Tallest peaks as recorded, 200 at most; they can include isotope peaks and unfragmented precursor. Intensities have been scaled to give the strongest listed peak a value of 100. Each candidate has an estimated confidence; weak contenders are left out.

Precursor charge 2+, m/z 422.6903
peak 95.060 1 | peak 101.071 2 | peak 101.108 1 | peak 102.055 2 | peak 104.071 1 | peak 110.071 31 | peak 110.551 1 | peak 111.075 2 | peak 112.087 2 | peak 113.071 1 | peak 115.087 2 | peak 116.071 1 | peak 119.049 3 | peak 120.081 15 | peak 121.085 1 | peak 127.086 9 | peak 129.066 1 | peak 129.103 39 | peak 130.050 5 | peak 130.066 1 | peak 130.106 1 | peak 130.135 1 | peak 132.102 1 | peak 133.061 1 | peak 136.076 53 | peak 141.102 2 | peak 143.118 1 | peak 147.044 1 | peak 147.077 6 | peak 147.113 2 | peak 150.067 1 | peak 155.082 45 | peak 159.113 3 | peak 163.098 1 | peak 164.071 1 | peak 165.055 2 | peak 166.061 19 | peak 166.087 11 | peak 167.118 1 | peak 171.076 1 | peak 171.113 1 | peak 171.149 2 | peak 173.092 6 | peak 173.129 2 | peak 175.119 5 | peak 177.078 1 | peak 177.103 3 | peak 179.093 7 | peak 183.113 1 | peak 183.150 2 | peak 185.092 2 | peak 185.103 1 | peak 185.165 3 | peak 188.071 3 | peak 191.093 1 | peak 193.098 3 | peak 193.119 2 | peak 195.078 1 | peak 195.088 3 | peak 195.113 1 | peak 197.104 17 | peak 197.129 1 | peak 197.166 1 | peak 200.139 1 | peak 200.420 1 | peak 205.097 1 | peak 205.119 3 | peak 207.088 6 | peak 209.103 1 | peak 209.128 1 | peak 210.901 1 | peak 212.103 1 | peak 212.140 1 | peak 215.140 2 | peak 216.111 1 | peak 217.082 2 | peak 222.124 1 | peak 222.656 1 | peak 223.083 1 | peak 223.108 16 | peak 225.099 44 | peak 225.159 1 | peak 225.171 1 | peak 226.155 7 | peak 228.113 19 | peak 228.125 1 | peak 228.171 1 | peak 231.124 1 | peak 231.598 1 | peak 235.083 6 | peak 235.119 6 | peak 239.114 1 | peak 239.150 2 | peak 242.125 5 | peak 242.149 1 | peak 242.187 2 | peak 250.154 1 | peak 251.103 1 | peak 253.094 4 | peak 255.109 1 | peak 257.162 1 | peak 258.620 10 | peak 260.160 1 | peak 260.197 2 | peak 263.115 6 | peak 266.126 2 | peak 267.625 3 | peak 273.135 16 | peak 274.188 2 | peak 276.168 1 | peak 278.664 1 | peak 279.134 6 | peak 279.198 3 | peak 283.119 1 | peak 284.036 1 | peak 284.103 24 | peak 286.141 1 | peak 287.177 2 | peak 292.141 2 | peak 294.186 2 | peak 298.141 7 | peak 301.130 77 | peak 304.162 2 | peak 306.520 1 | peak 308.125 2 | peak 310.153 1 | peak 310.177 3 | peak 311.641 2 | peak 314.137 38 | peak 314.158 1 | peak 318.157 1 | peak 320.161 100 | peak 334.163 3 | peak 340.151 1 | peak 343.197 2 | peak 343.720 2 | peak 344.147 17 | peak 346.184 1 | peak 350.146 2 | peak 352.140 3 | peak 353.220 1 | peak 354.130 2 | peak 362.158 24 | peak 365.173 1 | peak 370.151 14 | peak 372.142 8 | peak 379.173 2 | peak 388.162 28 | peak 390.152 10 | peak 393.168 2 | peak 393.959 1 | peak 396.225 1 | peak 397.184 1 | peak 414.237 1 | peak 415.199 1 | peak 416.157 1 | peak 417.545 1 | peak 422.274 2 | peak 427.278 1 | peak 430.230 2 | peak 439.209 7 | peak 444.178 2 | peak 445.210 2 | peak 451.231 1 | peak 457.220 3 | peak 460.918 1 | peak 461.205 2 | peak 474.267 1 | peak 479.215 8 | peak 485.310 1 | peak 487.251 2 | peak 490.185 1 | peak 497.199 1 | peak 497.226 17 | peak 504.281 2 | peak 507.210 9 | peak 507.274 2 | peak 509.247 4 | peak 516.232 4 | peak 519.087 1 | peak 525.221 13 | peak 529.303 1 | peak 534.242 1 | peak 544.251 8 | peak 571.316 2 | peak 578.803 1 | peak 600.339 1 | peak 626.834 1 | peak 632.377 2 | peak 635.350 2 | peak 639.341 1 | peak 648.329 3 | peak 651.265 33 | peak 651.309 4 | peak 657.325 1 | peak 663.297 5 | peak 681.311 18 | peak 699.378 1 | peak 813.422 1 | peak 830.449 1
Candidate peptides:
- YHSHPGF (99%)
Mods: none
Calculated mass: 843.3664 Da
Share of listed intensity explained: 56%
Bond coverage: 6 of 6
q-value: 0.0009
Precursor neutral mass: 843.366 Da
Fragment annotation: y1+ (166.087) | y2+ (223.108) | y3+ (320.161) | y4+ (457.220) | y5+ (544.251) | y6+ (681.311) | b2+ (301.130) | b3+ (388.162) | b4+ (525.221) | b4++ (263.115) | b5++ (311.641) | b6++ (340.151) | y2-H2O+ (205.097) | y4-H2O+ (439.209) | y6-H2O+ (663.297) | b2-H2O+ (283.119) | b3-H2O+ (370.151) | b4-H2O+ (507.210) | a2+ (273.135) | a4+ (497.226) | internal PG-CO (127.086) | internal PG (155.082) | internal HS-CO (197.104) | internal HS-H2O (207.088) | internal HS (225.099) | internal HP (235.119) | internal HPG (292.141) | internal HSH-H2O (344.147) | internal HSH (362.158) | internal SHPG (379.173) | immonium H (110.071) | immonium F (120.081) | immonium Y (136.076) | immonium H iso1 (111.075) | immonium F iso1 (121.085)

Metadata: The specimen is from Caenorhabditis elegans. Sample details: strain: syp-4::ha(ie29); gfp::cosa-1(meIs8); genotype: HA-tagged SYP-4, GFP-tagged COSA-1; material: meiotic nuclei from germline; time: young adult (48 hours after L1); medium: peptone-enriched nematode growth medium with E. coli OP50; treatment: bait: anti-HA antibody (SYP-4::HA); extract: anti-HA immunoprecipitation, in-gel digestion. Enzymatic digestion was performed using chymotrypsin.